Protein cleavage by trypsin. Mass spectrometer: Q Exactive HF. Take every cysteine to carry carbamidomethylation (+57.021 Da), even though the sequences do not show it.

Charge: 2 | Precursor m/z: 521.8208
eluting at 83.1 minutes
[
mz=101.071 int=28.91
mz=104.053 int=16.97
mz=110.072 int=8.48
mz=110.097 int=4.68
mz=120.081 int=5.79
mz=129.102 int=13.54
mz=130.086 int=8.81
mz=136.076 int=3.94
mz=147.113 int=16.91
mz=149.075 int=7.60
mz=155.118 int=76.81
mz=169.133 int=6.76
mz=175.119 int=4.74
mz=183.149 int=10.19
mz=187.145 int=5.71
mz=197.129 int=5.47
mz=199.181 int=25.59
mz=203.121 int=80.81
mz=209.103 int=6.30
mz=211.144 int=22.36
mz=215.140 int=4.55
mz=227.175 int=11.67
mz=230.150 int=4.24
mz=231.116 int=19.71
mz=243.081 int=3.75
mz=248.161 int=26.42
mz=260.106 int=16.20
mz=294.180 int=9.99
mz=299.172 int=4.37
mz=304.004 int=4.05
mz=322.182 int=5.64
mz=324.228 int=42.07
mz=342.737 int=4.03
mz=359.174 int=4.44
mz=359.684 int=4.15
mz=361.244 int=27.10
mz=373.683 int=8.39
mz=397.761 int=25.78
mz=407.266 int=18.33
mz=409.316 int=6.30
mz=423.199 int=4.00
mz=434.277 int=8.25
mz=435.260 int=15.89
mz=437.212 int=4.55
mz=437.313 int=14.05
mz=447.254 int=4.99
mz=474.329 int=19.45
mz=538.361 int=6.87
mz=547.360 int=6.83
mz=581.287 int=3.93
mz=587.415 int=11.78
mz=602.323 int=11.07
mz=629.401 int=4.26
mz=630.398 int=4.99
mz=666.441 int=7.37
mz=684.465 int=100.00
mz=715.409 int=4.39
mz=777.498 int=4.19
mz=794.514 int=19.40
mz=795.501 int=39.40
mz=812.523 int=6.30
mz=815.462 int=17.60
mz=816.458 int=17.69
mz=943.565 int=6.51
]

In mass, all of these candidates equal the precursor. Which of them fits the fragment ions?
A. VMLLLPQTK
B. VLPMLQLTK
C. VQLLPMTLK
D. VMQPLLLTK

Choice D (VMQPLLLTK). Matches (b and y ions) = 5 for A, 4 for B, 3 for C and 11 for D.

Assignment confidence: 0.99
Peak annotations: y6 at 684.465, a2 at 203.121, internal PLL at 324.228, y7-17 at 795.501, immonium Q at 101.071, y3 at 361.244, y2 at 248.161, y7-18^2 at 397.761, internal LL-28 at 199.181, internal PL at 211.144, b2 at 231.116, y4 at 474.329, y7-18 at 794.514, immonium M at 104.053, y1 at 147.113, internal MQ at 260.106, internal PLLL at 437.313, y1-18 at 129.102, y5 at 587.415, internal LL at 227.175, internal PL-28 at 183.149, y1-17 at 130.086, internal PLLLT at 538.361, y8 at 943.565, y7 at 812.523, internal LT-28 at 187.145, internal LT-18 at 197.129, internal LT at 215.140, b3 at 359.174, y2-18 at 230.150, y6^2 at 342.737